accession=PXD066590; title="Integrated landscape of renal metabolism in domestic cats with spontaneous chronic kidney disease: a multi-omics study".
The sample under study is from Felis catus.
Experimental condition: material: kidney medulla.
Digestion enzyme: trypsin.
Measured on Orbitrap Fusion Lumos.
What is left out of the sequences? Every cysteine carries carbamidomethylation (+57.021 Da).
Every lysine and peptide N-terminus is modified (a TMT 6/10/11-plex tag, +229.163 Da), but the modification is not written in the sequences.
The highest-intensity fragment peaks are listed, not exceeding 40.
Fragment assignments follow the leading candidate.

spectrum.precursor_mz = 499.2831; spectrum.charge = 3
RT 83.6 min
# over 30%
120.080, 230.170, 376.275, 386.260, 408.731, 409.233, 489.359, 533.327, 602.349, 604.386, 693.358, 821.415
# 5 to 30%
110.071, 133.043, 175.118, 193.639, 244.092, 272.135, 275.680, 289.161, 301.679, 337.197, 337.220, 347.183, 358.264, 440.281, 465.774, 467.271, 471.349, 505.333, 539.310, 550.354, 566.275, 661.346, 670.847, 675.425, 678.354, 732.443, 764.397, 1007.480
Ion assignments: 376.275 is y1, 489.359 is y2, 604.386 is y3, 675.425 is y4, 732.443 is y5, 386.260 is b2, 533.327 is b3, 693.358 is b4, 764.397 is b5, 821.415 is b6, 1007.480 is b8, 471.349 is y2-18, 358.264 is a2, 505.333 is a3, 244.092 is int GAD, 120.080 is immonium F, 133.043 is immonium C(cam), 230.170 is intact tag
Peptide matches: {"GVFCAGADLK": "near certain, 99%"}
Calculated monoisotopic mass: 1494.8270 Da; Error: +0.3 ppm; Matched intensity: 59%; Cleavages seen: 8 of 9; From protein: Enoyl-CoA hydratase domain containing 2 (ECHDC2, A0ABI7ZC36); Species: Felis catus; Stretches of unproven order: G1-V2